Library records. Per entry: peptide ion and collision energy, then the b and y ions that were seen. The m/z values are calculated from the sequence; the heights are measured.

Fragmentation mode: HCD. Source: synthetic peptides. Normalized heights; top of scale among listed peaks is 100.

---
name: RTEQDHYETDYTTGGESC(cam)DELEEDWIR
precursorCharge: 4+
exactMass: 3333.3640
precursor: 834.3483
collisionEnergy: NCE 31
ms2:
  175.119: 36  # y1
  288.203: 22  # y2
  384.175: 11  # b6++
  474.282: 29  # y3
  530.228: 13  # b8++
  589.309: 36  # y4
  630.284: 27  # b5
  638.265: 83  # b10++
  718.352: 64  # y5
  719.797: 36  # b11++
  767.343: 23  # b6
  770.321: 31  # b12++
  847.394: 100  # y6
  877.866: 38  # b15++
  930.406: 14  # b7
  942.388: 30  # b16++
  960.479: 48  # y7
  985.904: 11  # b17++
  1059.449: 12  # b8
  1089.521: 53  # y8
  1123.432: 23  # b19++
  1187.954: 10  # b20++
  1204.548: 48  # y9
  1275.524: 13  # b10
  1364.579: 13  # y10
  1438.587: 13  # b11

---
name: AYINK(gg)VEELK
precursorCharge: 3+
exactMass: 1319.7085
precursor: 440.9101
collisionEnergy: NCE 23
ms2:
  147.113: 7  # y1
  235.108: 33  # b2
  260.197: 13  # y2
  309.179: 1  # y5++
  348.192: 6  # b3
  352.690: 5  # b5++
  389.239: 7  # y3
  402.224: 2  # b6++
  430.248: 11  # y6++
  462.235: 2  # b4
  487.269: 36  # y7++
  518.282: 40  # y4
  543.811: 100  # y8++
  617.350: 24  # y5
  625.343: 21  # y9++
  704.373: 5  # b5
  859.488: 6  # y6
  973.531: 6  # y7

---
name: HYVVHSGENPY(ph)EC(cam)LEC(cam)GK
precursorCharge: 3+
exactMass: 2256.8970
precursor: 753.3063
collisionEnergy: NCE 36
ms2:
  147.113: 28  # y1
  204.134: 36  # y2
  301.130: 89  # b2
  318.666: 26  # b5++
  362.182: 10  # b6++
  364.165: 100  # y3
  390.693: 19  # b7++
  400.198: 40  # b3
  455.214: 38  # b8++
  493.208: 38  # y4
  499.266: 59  # b4
  512.236: 49  # b9++
  560.762: 8  # b10++
  606.292: 11  # y5
  618.227: 80  # y9++
  636.325: 24  # b5
  682.277: 7  # b11++
  723.357: 31  # b6
  746.798: 9  # b12++
  766.322: 40  # y6
  895.365: 37  # y7
  909.421: 18  # b8
  1023.464: 38  # b9
  1138.395: 24  # y8
  1235.447: 52  # y9

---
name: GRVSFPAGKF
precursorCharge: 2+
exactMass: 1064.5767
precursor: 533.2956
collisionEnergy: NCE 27
ms2:
  166.086: 10  # y1
  214.130: 2  # b2
  294.181: 15  # y2
  322.679: 7  # b6++
  351.203: 13  # y3
  358.198: 2  # b7++
  386.709: 1  # b8++
  400.230: 3  # b4
  422.240: 2  # y4
  450.756: 11  # b9++
  519.293: 17  # y5
  547.299: 44  # b5
  644.352: 3  # b6
  666.361: 1  # y6
  715.389: 79  # b7
  753.393: 2  # y7
  772.410: 100  # b8
  852.461: 3  # y8
  900.505: 9  # b9

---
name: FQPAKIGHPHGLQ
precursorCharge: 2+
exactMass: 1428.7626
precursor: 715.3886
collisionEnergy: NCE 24
ms2:
  147.076: 5  # y1
  276.134: 32  # b2
  317.182: 1  # y3
  444.224: 2  # b4
  454.241: 2  # y4
  493.780: 2  # y9++
  551.294: 15  # y5
  557.301: 3  # b10++
  572.319: 1  # b5
  577.825: 100  # y11++
  585.812: 1  # b11++
  641.854: 2  # y12++
  642.354: 13  # b12++
  685.403: 5  # b6
  688.353: 2  # y6
  742.425: 2  # b7
  745.374: 9  # y7
  858.458: 8  # y8
  879.484: 10  # b8
  986.553: 5  # y9
  1057.590: 2  # y10
  1113.595: 2  # b10
  1154.643: 44  # y11

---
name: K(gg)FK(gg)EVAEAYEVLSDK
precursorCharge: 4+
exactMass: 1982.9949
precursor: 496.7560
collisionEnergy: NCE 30
ms2:
  147.113: 22  # y1
  231.632: 10  # y4++
  262.140: 22  # y2
  281.166: 5  # y5++
  349.172: 78  # y3
  381.201: 2  # b4++
  390.214: 9  # b2
  427.219: 4  # y7++
  430.735: 4  # b5++
  462.256: 100  # y4
  466.253: 8  # b6++
  508.256: 5  # b11+++
  530.775: 15  # b7++
  561.324: 58  # y5
  566.293: 31  # b8++
  612.311: 3  # y11++
  632.351: 7  # b3
  647.825: 14  # b9++
  690.367: 30  # y6
  712.346: 10  # b10++
  761.394: 6  # b4
  761.880: 2  # b11++
  818.422: 4  # b12++
  853.430: 8  # y7
  860.462: 9  # b5
  924.467: 6  # y8
  931.500: 11  # b6
  1060.542: 8  # b7
  1131.579: 12  # b8